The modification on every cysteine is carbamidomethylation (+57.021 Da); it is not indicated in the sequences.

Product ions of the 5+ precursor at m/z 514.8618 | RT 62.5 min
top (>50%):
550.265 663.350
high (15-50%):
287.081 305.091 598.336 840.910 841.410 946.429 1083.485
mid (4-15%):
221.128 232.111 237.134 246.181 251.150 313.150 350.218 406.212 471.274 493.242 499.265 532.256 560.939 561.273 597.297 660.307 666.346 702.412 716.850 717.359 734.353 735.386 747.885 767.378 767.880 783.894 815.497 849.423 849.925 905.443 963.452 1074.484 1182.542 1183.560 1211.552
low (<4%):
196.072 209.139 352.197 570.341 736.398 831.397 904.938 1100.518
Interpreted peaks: 550.265 y_5, 663.350 y_6, 841.410 b_14(2+)+i, 840.910 b_14(2+), 287.081 int(GSC-18), 598.336 b_5, 305.091 int(GSC), 499.265 b_4, 735.386 b_6, 666.346 b_11(2+), 493.242 y_4, 221.128 a_2, 734.353 y_13(2+), 251.150 int(LH), 237.134 int(HV), 561.273 b_14(3+)+i, 350.218 int(LHV), 406.212 y_3, 597.297 int(PDRLD), 747.885 b_12(2+), 246.181 y_2, 471.274 a_4, 560.939 b_14(3+), 532.256 y_5-18, 352.197 int(TLH), 209.139 int(HV-28), 904.938 b_15(2+), 570.341 a_5
Matches:
- FTLHVHPDRLDYADQVLGSCVK	very high
Modified residues: only the fixed ones; Elemental formula: C114H176N32O34S; Error: -0.8 ppm; Bonds covered: 13 of 21

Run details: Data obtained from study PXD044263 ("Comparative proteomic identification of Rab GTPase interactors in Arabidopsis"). Taxonomy: Arabidopsis thaliana. Conditions of this sample: strain: Col-0; material: roots; treatment: naphthyl acetic acid; dose: 5 µM; time: 3 days after treatment (17 days growth); medium: 0.3x Murashige and Skoog, 1% sucrose, liquid; extract: anti-GFP co-immunoprecipitation of crosslinked microsomes. Digest: trypsin. The peptides were measured on Q Exactive.